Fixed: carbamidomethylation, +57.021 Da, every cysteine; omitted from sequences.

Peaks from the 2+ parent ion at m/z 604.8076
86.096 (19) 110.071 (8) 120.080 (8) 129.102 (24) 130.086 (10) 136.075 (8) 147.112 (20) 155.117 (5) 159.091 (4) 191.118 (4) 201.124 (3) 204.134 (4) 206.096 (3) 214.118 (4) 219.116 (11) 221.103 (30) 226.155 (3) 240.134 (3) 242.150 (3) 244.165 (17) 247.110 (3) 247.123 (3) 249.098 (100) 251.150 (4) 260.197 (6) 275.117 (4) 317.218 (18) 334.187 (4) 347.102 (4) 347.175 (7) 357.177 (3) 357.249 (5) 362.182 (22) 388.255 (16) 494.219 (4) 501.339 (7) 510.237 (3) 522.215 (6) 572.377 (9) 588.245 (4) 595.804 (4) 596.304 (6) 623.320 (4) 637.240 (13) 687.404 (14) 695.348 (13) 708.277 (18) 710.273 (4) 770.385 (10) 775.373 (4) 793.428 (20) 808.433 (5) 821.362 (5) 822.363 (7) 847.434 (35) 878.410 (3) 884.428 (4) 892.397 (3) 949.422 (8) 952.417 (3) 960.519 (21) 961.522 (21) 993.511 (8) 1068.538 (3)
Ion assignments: immonium L/I (86.10) | immonium H (110.07) | y1-H2O (129.10) | y1-NH3 (130.09) | y1 (147.11) | a2 (221.10) | internal LAG (242.15) | b2 (249.10) | internal HL (251.15) | y2 (260.20) | y3 (317.22) | a3 (334.19) | internal CDA (347.10) | b3 (362.18) | y4 (388.26) | a4 (494.22) | y5 (501.34) | b4 (522.22) | y6 (572.38) | precursor-H2O 2+ (595.80) | b5 (637.24) | y7 (687.40) | b6 (708.28) | b7 (821.36) | y8 (847.43) | b8 (892.40) | b9 (949.42) | y9 (960.52) | y9 iso1 (961.52)
Potential peptides:
- [Gln->pyro-Glu]-QHLCDALAGLK	99%
PTMs: cyclisation to pyroglutamate on the N-terminus; Formula: C52H85N15O16S; Calculated monoisotopic mass: 1207.6019 Da; Error: -1.1 ppm; Bond coverage: 9 of 10; From protein: 2-amino-3-ketobutyrate coenzyme A ligase (kbl, A0A2G9II59); Residues: 7-17; Protein's organism: Prevotella intermedia; Observed mass: 1207.601 Da

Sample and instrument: Sampled organism(s): Prevotella intermedia ATCC 25611 = DSM 20706. Conditions of this sample: strain: ATCC 25611. Enzymatic digestion was performed using trypsin. Acquired on Orbitrap Fusion Lumos.